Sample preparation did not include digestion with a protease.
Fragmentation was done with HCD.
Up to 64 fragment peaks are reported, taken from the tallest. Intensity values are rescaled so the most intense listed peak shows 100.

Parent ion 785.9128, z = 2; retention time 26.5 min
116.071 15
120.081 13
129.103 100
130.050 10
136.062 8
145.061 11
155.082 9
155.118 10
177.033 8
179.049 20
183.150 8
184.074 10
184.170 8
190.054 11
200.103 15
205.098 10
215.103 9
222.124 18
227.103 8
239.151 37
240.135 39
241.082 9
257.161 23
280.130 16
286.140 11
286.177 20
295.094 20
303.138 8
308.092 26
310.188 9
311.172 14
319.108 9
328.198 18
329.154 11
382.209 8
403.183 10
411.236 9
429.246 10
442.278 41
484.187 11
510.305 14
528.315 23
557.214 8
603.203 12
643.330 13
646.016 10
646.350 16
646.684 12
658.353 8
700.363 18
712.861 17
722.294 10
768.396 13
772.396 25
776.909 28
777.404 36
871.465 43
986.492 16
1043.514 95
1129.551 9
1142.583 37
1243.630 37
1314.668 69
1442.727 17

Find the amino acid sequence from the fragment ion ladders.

The neutral mass is 1569.811 Da for the 2+ precursor at m/z 785.9128.

Reading from the C-terminal end, the y series starts at water plus a proton (19.018):
y? 286.177: +267.159 = an open gap
y? 442.278: +156.101 = R
y? 658.353: +216.075 = perhaps C + L/I, or D + T, or E + S (order unknown)
y? 772.396: +114.043 = N
y? 871.465: +99.069 = V
y? 986.492: +115.027 = D
y? 1043.514: +57.022 = G
y? 1142.583: +99.069 = V
y? 1243.630: +101.047 = T
y? 1314.668: +71.038 = A
y? 1442.727: +128.059 = Q
The last y ion falls 128.09 short of MH+, which corresponds to K

b-ion ladder, read starting at the N-terminus, from a single proton (1.007):
b2 257.161: +256.154 = perhaps K + Q (order unknown)
b3 328.198: +71.037 = A
b4 429.246: +101.048 = T
b5 528.315: +99.069 = V
b7 700.363: +172.048 = perhaps D + G (order unknown)
b? 1129.551: +429.188 = an open gap

Combined: KQATVGDVN[216.075 Da]R[267.159 Da]. These steps give only the mass of each gap.

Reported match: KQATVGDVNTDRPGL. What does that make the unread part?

The gap of 216.075 is TD, calculated 216.075.
The gap of 267.159 is PGL, calculated 267.158.
Total: 1569.811 Da calculated, 1569.811 Da from the precursor.

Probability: 99%
Peak annotations: 155.082 -> internal-PG; 200.103 -> internal-QA; 215.103 -> internal-DV; 239.151 -> b(2)-18; 240.135 -> b(2)-17; 257.161 -> b(2); 286.177 -> y(3); 310.188 -> b(3)-18; 311.172 -> b(3)-17; 328.198 -> b(3); 411.236 -> b(4)-18; 429.246 -> b(4); 442.278 -> y(4); 510.305 -> b(5)-18; 528.315 -> b(5); 643.330 -> b(12)^2; 658.353 -> y(6); 700.363 -> b(7); 712.861 -> y(14)-18^2; 772.396 -> y(7); 776.909 -> p-18^2; 777.404 -> p-17^2; 871.465 -> y(8); 986.492 -> y(9); 1043.514 -> y(10); 1129.551 -> b(11); 1142.583 -> y(11); 1243.630 -> y(12); 1314.668 -> y(13); 1442.727 -> y(14)